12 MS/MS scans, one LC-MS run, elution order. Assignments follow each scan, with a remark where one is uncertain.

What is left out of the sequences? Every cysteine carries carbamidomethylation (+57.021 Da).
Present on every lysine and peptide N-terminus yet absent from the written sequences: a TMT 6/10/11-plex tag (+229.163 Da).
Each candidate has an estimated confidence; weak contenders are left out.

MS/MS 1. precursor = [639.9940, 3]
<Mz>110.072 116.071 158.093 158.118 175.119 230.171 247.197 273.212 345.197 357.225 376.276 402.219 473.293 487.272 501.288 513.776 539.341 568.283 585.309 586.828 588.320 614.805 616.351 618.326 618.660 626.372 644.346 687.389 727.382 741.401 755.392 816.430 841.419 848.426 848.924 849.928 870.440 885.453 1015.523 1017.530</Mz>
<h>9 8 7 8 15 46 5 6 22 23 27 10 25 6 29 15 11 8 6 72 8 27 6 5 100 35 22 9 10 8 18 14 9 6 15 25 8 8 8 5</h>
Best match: DGVE[Methyl]M[Oxidation]TREDSYK - 90%
Intensity explained: 53% | Source protein: Myosin-binding protein C, fast-type (Mybpc2, Q5XKE0) | Location: 376-387 | Organism: Mus musculus | Measured neutral mass: 1916.960 Da | Residues whose order the peaks leave open: M5-T6
Peak identities: 376.276 -> y(1) | 539.341 -> y(2) | 626.372 -> y(3) | 741.401 -> y(4) | 870.440 -> y(5) | 513.776 -> y(6)^2 | 345.197 -> b(1) | 402.219 -> b(2) | 501.288 -> b(3) | 644.346 -> b(4) | 727.382 -> b(5)-64 | 473.293 -> a(3) | 616.351 -> a(4) | 618.660 -> p-64^3 | 230.171 -> tag ion

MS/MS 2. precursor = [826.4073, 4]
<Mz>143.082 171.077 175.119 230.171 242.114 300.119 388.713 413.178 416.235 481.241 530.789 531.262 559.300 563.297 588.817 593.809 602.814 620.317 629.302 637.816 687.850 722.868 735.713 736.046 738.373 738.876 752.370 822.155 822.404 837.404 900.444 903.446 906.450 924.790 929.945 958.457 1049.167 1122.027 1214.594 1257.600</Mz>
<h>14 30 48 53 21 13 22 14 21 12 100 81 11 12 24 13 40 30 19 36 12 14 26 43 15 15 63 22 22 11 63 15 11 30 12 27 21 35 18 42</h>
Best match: GEDGKDGSP[Oxidation]GEP[Oxidation]GANGLP[Oxidation]GAAGERGPSGFR - 70%; alternatively anything else - 30%
Measured neutral mass: 3301.600 Da
Peak identities: 175.119 -> y(1) | 563.297 -> y(5) | 620.317 -> y(6) | 388.713 -> y(7)^2 | 637.816 -> y(13)^2 | 722.868 -> y(15)^2 | 900.444 -> y(19)^2 | 1122.027 -> y(24)^2 | 924.790 -> y(27)^3 | 416.235 -> b(2) | 531.262 -> b(3) | 530.789 -> b(6)^2 | 559.300 -> b(7)^2 | 602.814 -> b(8)^2 | 687.850 -> b(10)^2 | 752.370 -> b(11)^2 | 837.404 -> b(13)^2 | 929.945 -> b(15)^2 | 958.457 -> b(16)^2 | 1257.600 -> y(13)-17 | 629.302 -> y(13)-17^2 | 593.809 -> b(8)-18^2 | 822.155 -> p-17^4 | 143.082 -> internal AA | 171.077 -> internal P[Oxidation]G | 242.114 -> internal P[Oxidation]GA | 300.119 -> internal P[Oxidation]GE | 413.178 -> internal P[Oxidation]GANG | 230.171 -> tag ion | 822.404 -> p-17^4+i

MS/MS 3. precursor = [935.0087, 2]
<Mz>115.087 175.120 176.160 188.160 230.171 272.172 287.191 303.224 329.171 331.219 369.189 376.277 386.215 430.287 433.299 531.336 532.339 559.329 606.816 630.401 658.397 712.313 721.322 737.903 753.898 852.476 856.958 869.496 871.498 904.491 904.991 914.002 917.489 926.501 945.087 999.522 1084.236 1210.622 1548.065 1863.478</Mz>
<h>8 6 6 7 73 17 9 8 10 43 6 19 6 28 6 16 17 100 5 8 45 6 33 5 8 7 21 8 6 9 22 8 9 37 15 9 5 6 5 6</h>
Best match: TVEVPEDEVVRNPR with an M+1 precursor - 99%
Intensity explained: 60% | Source protein: Protein LYRIC (Mtdh, Q80WJ7) | Location: 131-144 | Organism: Mus musculus | Measured neutral mass: 1868.003 Da (M+1 peak) | Residues whose order the peaks leave open: P5-D7, E8-R11
Peak identities: 175.120 -> y(1) | 272.172 -> y(2) | 386.215 -> y(3) | 869.496 -> y(7) | 1210.622 -> y(10) | 331.219 -> b(1) | 430.287 -> b(2) | 559.329 -> b(3) | 658.397 -> b(4) | 999.522 -> b(7) | 369.189 -> y(3)-17 | 852.476 -> y(7)-17 | 303.224 -> a(1) | 531.336 -> a(3) | 630.401 -> a(4) | 230.171 -> tag ion | 532.339 -> a(3)+i

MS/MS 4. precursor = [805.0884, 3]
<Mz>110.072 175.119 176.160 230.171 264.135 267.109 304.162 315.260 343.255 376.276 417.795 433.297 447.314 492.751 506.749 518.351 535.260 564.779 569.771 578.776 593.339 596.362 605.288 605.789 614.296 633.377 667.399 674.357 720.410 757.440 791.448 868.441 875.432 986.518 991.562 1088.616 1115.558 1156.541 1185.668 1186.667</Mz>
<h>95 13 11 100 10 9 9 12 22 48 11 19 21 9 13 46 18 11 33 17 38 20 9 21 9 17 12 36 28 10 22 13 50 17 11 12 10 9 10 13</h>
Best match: ISEDSNHGSAPPSLASDAAK with an M+1 precursor - 99%
Intensity explained: 79% | Measured neutral mass: 2412.243 Da (M+1 peak) | Residues whose order the peaks leave open: S2-D4, S5-N6, S13-L14
Peak identities: 376.276 -> y(1) | 447.314 -> y(2) | 518.351 -> y(3) | 633.377 -> y(4) | 720.410 -> y(5) | 791.448 -> y(6) | 991.562 -> y(8) | 1088.616 -> y(9) | 1185.668 -> y(10) | 593.339 -> y(10)^2 | 343.255 -> b(1) | 674.357 -> b(4) | 875.432 -> b(6) | 506.749 -> b(7)^2 | 535.260 -> b(8)^2 | 1156.541 -> b(9) | 578.776 -> b(9)^2 | 614.296 -> b(10)^2 | 569.771 -> b(9)-18^2 | 605.288 -> b(10)-18^2 | 315.260 -> a(1) | 110.072 -> immonium H | 230.171 -> tag ion | 605.789 -> b(10)-18^2+i | 1186.667 -> y(10)+i

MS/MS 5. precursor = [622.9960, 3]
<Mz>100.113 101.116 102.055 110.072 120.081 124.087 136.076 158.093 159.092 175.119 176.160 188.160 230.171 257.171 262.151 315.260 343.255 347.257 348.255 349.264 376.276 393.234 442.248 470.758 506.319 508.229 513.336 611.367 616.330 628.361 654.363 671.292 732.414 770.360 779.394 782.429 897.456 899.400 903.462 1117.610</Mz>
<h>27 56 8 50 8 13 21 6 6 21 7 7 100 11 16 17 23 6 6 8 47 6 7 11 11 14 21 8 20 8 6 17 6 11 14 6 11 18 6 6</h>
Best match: M[Dioxidation]DYVEINIDHK - 90%
Intensity explained: 49% | Source protein: Vigilin (Hdlbp, Q8VDJ3) | Location: 435-445 | Organism: Mus musculus | Measured neutral mass: 1865.966 Da | Residues whose order the peaks leave open: M1-D2, I6-I8
Peak identities: 376.276 -> y(1) | 513.336 -> y(2) | 257.171 -> y(2)^2 | 628.361 -> y(3) | 508.229 -> b(2) | 671.292 -> b(3) | 770.360 -> b(4) | 899.400 -> b(5) | 102.055 -> immonium E | 110.072 -> immonium H | 136.076 -> immonium Y | 230.171 -> tag ion

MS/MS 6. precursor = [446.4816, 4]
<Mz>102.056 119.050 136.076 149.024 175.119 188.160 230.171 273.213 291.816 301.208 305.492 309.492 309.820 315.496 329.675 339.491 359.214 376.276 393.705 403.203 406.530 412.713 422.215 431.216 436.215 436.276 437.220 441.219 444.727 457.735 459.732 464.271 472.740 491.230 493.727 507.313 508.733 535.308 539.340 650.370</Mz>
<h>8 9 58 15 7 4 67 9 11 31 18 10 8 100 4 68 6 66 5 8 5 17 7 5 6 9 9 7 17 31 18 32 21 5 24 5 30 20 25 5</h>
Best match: AYALQSDVEYK, carrying a calcium ion in place of two protons (+37.947 Da) at an undetermined site - 90%
Source protein: Nebulin (Neb, A0A571BF58) | Location: 934-944 | Organism: Mus musculus | Measured neutral mass: 1781.897 Da
Peak identities: 376.276 -> y(1) | 539.340 -> y(2) | 403.203 -> y(4)^2 | 301.208 -> b(1) | 464.271 -> b(2) | 535.308 -> b(3) | 273.213 -> a(1) | 436.276 -> a(2) | 507.313 -> a(3) | 136.076 -> immonium Y | 230.171 -> tag ion

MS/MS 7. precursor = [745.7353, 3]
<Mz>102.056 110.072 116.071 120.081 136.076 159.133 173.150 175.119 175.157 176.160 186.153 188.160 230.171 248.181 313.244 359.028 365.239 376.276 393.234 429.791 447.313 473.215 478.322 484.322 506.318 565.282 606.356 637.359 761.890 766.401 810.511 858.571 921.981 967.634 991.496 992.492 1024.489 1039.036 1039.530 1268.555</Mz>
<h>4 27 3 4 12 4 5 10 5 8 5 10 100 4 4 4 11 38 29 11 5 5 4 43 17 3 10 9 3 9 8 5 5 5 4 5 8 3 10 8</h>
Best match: YLMEE[Methyl]DEDAYKK - 75%; alternatively YLMEED[Methyl]EDAYKK - 10%; alternatively anything else - 15%
Localization is not certain.
Source protein: Large ribosomal subunit protein uL18 (Rpl5, P47962) | Location: 210-221 | Organism: Mus musculus | Measured neutral mass: 2234.184 Da
Peak identities, assuming the first: 376.276 -> y(1) | 967.634 -> y(4) | 484.322 -> y(4)^2 | 606.356 -> y(6)^2 | 921.981 -> y(11)^2 | 393.234 -> b(1) | 506.318 -> b(2) | 637.359 -> b(3) | 766.401 -> b(4) | 1024.489 -> b(6) | 1268.555 -> b(8) | 365.239 -> a(1) | 478.322 -> a(2) | 102.056 -> immonium E | 136.076 -> immonium Y | 230.171 -> tag ion

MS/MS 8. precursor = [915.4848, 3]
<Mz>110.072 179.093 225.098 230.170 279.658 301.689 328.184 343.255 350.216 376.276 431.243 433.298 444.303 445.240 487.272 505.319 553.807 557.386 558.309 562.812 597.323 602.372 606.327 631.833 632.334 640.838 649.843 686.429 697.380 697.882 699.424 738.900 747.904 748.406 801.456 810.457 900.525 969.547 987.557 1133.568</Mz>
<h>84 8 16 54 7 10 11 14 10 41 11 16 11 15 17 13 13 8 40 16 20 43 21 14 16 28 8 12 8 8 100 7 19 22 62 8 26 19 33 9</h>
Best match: LTLEDVSHSSLTVSW[Dioxidation]EPPEK - 85%; alternatively anything else - 15%
Intensity explained: 82% | Source protein: Myosin-binding protein H (Mybph, P70402) | Location: 83-102 | Organism: Mus musculus | Measured neutral mass: 2743.433 Da | Residues whose order the peaks leave open: L11-V13, S14-E16
Peak identities: 376.276 -> y(1) | 505.319 -> y(2) | 602.372 -> y(3) | 301.689 -> y(3)^2 | 699.424 -> y(4) | 350.216 -> y(4)^2 | 1133.568 -> y(7) | 343.255 -> b(1) | 444.303 -> b(2) | 557.386 -> b(3) | 686.429 -> b(4) | 801.456 -> b(5) | 900.525 -> b(6) | 987.557 -> b(7) | 562.812 -> b(8)^2 | 606.327 -> b(9)^2 | 649.843 -> b(10)^2 | 810.457 -> y(5)-18 | 969.547 -> b(7)-18 | 553.807 -> b(8)-18^2 | 597.323 -> b(9)-18^2 | 640.838 -> b(10)-18^2 | 697.380 -> b(11)-18^2 | 747.904 -> b(12)-18^2 | 225.098 -> internal SH | 110.072 -> immonium H | 230.170 -> tag ion | 697.882 -> b(11)-18^2+i | 748.406 -> b(12)-18^2+i

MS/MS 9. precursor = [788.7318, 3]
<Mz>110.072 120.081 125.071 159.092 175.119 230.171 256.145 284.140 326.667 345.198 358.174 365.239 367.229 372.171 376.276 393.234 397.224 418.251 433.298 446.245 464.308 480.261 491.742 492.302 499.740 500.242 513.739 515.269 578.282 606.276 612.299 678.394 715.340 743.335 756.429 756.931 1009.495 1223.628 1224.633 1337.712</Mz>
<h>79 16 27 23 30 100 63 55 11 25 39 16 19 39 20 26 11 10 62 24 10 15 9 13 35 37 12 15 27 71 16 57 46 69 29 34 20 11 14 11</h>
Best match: DTCHPWLTISEDGFTVVR with an M+2 precursor - 99%
Intensity explained: 64% | Source protein: Fibronectin type III and SPRY domain-containing protein 2 (Fsd2, Q8BZ52) | Location: 538-555 | Organism: Mus musculus | Measured neutral mass: 2363.174 Da (M+2 peak) | Residues whose order the peaks leave open: P5-W6, T8-I9, S10-D12, G13-V17
Peak identities: 175.119 -> y(1) | 678.394 -> y(6) | 1009.495 -> y(9) | 1223.628 -> y(11) | 345.198 -> b(1) | 446.245 -> b(2) | 606.276 -> b(3) | 743.335 -> b(4) | 372.171 -> b(4)^2 | 513.739 -> b(6)^2 | 418.251 -> a(2) | 578.282 -> a(3) | 715.340 -> a(4) | 256.145 -> internal PW-28 | 284.140 -> internal PW | 397.224 -> internal PWL | 110.072 -> immonium H | 120.081 -> immonium F | 159.092 -> immonium W | 230.171 -> tag ion | 1224.633 -> y(11)+i

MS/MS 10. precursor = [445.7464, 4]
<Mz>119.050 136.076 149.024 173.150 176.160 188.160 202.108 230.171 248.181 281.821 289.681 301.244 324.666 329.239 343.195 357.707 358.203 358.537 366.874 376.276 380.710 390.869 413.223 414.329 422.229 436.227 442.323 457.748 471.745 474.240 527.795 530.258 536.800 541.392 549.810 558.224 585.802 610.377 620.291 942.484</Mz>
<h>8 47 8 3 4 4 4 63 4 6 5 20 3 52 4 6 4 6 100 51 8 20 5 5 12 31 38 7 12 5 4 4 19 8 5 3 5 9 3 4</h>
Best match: VLVYEALDYAK with a calcium ion in place of two protons (+37.947 Da) (unlocalised) - 90%
Source protein: Regulator of microtubule dynamics protein 1 (Rmdn1, Q9DCV4) | Location: 136-146 | Organism: Mus musculus | Measured neutral mass: 1778.956 Da
Peak identities: 376.276 -> y(1) | 610.377 -> y(3) | 474.240 -> y(6)^2 | 620.291 -> y(8)^2 | 329.239 -> b(1) | 442.323 -> b(2) | 541.392 -> b(3) | 301.244 -> a(1) | 414.329 -> a(2) | 136.076 -> immonium Y | 230.171 -> tag ion

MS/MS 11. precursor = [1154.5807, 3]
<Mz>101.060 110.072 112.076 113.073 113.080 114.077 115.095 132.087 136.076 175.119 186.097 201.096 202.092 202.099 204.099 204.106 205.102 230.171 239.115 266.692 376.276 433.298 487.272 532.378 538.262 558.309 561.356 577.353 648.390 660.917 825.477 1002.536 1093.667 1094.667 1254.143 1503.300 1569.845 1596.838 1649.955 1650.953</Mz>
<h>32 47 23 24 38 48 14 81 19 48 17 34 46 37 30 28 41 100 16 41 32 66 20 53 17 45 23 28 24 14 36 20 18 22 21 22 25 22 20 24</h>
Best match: DSM[Oxidation]TVCWNRPDSDGGSEIIGYIVEKR with an M+3 precursor - 50%; alternatively DSMTVCW[Oxidation]NRPDSDGGSEIIGYIVEKR with an M+3 precursor - 5%; alternatively anything else - 45%
Localization is not certain.
Measured neutral mass: 3460.720 Da (M+3 peak)
Peak identities, assuming the first: 175.119 -> y(1) | 532.378 -> y(2) | 266.692 -> y(2)^2 | 1093.667 -> y(7) | 1649.955 -> y(13) | 825.477 -> y(13)^2 | 136.076 -> immonium Y | 230.171 -> tag ion | 1094.667 -> y(7)+i | 1650.953 -> y(13)+i

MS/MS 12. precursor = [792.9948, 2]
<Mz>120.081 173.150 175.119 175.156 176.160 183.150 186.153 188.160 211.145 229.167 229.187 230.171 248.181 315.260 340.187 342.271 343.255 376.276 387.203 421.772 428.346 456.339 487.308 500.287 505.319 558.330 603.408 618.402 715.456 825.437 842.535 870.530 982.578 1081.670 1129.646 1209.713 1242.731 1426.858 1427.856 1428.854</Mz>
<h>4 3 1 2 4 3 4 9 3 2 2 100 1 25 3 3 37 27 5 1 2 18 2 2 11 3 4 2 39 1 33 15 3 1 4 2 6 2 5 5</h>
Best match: ILFD[Dehydrated]GIPLEK - 85%; alternatively anything else - 15%
Intensity explained: 85% | Source protein: Methylmalonyl-CoA mutase, mitochondrial (Mmut, P16332) | Location: 170-179 | Organism: Mus musculus | Measured neutral mass: 1583.975 Da | Residues whose order the peaks leave open: D4-I6
Peak identities: 376.276 -> y(1) | 505.319 -> y(2) | 618.402 -> y(3) | 715.456 -> y(4) | 982.578 -> y(7) | 1129.646 -> y(8) | 1242.731 -> y(9) | 343.255 -> b(1) | 456.339 -> b(2) | 603.408 -> b(3) | 870.530 -> b(6) | 1209.713 -> b(9) | 487.308 -> y(2)-18 | 315.260 -> a(1) | 428.346 -> a(2) | 842.535 -> a(6) | 183.150 -> internal IP-28 | 211.145 -> internal IP | 340.187 -> internal PLE | 120.081 -> immonium F | 230.171 -> tag ion

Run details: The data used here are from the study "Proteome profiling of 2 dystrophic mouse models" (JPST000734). Source species: Mus musculus. Sample details: strain: C57BL/6 background; material: tibialis anterior muscle; health: mixed: healthy and Duchenne muscular dystrophy models; time: 16 weeks of age; multiplexed genotypes: wild type, mdx, mdx52 (3 mice each); fraction: IEF fraction 45. Enzyme: trypsin. MS/MS on Q Exactive, fragmentation by HCD.